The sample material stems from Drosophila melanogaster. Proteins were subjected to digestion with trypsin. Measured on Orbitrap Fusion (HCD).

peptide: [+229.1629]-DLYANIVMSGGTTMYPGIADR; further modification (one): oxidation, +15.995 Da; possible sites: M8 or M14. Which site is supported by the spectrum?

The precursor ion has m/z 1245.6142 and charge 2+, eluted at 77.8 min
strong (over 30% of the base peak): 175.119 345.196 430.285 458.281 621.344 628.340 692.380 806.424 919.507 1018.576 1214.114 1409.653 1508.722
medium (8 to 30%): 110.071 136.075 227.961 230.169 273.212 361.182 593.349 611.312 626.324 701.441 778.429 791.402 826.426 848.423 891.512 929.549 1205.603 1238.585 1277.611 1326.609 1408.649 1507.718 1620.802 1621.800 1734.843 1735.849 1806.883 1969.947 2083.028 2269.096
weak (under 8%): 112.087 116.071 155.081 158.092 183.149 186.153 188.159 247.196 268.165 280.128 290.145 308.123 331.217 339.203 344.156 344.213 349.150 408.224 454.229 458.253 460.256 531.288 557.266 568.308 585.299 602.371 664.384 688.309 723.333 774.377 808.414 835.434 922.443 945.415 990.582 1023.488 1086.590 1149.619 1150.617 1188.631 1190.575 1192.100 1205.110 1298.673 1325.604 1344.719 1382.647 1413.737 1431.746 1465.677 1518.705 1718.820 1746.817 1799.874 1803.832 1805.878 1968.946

Agreement with y9 at 1023.488, y12 at 1238.585 and y13 at 1325.604 is found for M8 but not for M14. The modified residue is M8: [+229.1629]-DLYANIVM[+15.9949]SGGTTMYPGIADR.

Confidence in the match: near certain
Peak assignments: [(112.087, "imm(R-NH3)"), (136.075, "imm(Y)"), (155.081, "internal PG"), (158.092, "y1-NH3"), (175.119, "y1"), (230.169, "whole tag"), (268.165, "internal PGI"), (290.145, "y2"), (339.203, "internal PGIA"), (344.156, "y3-NH3"), (345.196, "b1"), (349.150, "internal YAN"), (361.182, "y3"), (430.285, "a2"), (454.229, "internal PGIAD"), (458.281, "b2"), (531.288, "y5"), (593.349, "a3"), (611.312, "y6-NH3"), (621.344, "b3"), (628.340, "y6"), (664.384, "a4"), (692.380, "b4"), (774.377, "y7-NH3"), (778.429, "a5"), (791.402, "y7"), (806.424, "b5"), (891.512, "a6"), (919.507, "b6"), (922.443, "y8"), (990.582, "a7"), (1018.576, "b7"), (1023.488, "y9"), (1238.585, "y12"), (1325.604, "y13"), (1326.609, "y13 13C"), (1408.649, "y14-CH4SO"), (1409.653, "y14-CH4SO 13C"), (1507.718, "y15-CH4SO"), (1508.722, "y15-CH4SO 13C"), (1620.802, "y16-CH4SO"), (1621.800, "y16-CH4SO 13C"), (1734.843, "y17-CH4SO"), (1735.849, "y17-CH4SO 13C"), (1805.878, "y18-CH4SO"), (1968.946, "y19-CH4SO")]